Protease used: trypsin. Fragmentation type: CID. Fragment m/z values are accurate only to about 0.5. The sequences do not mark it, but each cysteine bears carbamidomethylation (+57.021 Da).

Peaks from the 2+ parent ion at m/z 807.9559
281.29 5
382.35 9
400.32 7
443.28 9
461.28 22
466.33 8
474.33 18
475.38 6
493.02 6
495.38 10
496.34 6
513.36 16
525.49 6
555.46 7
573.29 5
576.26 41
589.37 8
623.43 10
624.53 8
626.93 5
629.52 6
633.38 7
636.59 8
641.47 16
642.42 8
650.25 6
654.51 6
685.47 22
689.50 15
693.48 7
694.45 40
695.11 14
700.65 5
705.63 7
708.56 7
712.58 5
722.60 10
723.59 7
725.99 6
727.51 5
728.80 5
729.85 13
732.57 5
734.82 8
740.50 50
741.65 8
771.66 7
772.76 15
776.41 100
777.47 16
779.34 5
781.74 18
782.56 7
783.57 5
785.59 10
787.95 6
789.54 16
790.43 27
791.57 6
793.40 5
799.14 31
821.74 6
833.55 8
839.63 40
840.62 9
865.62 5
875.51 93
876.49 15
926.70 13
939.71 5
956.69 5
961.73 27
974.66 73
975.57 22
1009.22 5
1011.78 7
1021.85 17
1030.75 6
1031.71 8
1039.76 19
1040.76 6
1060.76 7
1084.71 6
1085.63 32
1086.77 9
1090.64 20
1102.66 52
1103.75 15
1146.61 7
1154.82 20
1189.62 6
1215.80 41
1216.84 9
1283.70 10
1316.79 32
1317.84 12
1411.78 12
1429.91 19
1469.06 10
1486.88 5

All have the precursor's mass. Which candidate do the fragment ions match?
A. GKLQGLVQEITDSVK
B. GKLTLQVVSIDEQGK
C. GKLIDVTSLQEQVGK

Answer: B

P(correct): 0.99
Identified fragments:
461.28,y4
576.26,y5
689.50,y6
776.41,y7
875.51,y8
974.66,y9
1102.66,y10
1215.80,y11
1316.79,y12
1429.91,y13
400.32,b4
513.36,b5
641.47,b6
740.50,b7
839.63,b8
926.70,b9
1039.76,b10
1154.82,b11
1283.70,b12
1411.78,b13
443.28,y4-H2O
1084.71,y10-H2O
1085.63,y10-NH3
281.29,b3-H2O
382.35,b4-H2O
495.38,b5-H2O
623.43,b6-H2O
722.60,b7-H2O
821.74,b8-H2O
712.58,a7
1011.78,a10
799.14,parent-H2O²⁺
642.42,b6 M+1
741.65,b7 M+1
777.47,y7 M+1
840.62,b8 M+1
876.49,y8 M+1
975.57,y9 M+1
1040.76,b10 M+1
1086.77,y10-NH3 M+1
1103.75,y10 M+1
1216.84,y11 M+1
1317.84,y12 M+1